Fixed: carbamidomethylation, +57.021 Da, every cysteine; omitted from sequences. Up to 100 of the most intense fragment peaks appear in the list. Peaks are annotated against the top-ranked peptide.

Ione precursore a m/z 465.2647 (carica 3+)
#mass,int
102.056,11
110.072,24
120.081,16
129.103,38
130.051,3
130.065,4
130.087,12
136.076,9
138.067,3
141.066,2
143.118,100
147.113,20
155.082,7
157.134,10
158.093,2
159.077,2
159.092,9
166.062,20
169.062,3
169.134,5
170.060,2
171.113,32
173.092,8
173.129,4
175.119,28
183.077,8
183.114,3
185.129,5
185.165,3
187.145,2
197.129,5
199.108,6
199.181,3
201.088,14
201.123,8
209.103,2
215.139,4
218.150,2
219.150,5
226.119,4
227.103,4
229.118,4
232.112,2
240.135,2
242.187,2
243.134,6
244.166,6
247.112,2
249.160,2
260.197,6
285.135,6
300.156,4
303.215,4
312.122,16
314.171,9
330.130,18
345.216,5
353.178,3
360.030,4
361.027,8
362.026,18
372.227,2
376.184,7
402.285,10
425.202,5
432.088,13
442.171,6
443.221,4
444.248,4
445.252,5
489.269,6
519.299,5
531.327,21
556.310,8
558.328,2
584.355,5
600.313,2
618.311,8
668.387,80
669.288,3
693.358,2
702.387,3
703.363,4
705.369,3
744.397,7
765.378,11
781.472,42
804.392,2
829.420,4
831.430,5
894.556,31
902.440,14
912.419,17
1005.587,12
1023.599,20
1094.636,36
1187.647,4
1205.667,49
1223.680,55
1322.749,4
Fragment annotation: 175.12 = y1 +R; 303.22 = y2 +K; 402.29 = y3 +V; 531.33 = y4 +E; 668.39 = y5 +H; 781.47 = y6 +L; 894.56 = y7 +L; 1023.60 = y8 +E; 1094.64 = y9 +A; 1223.68 = y10 +E; 1322.75 = y11 +V; 171.11 = b2 +AV; 300.16 = b3 +E; 158.09 = y1-17; 1005.59 = y8-18; 1205.67 = y10-18; 143.12 = a2; 173.09 = EA-28 internal; 183.08 = EA-18 internal; 201.09 = EA internal; 201.12 = VE-28 internal; 215.14 = EL-28 internal; 229.12 = VE internal; 243.13 = EL internal; 312.12 = EAE-18 internal; 314.17 = AEL internal; 330.13 = EAE internal; 102.06 = imm E; 110.07 = imm H
Suggested sequence: AVEAELLHEVKR (99%)
Mods: none | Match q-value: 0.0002 | Observed mass: 1392.772 Da | Stretches of unproven order: none

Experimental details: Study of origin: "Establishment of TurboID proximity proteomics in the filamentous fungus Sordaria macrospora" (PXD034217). Species of origin: Sordaria macrospora. Experimental condition: material: mycelium; medium: Sordaria Westergaard's medium with 50 nM biotin and 40 mg/L arginine; time: 4 days growth; treatment: biotin boost 10 µM, 30 min; extract: biotin affinity purification (Strep-Tactin). Digestion: trypsin. Measured on Q Exactive HF. Fragment m/z values are singly charged equivalents where a charge could be assigned, and as recorded otherwise.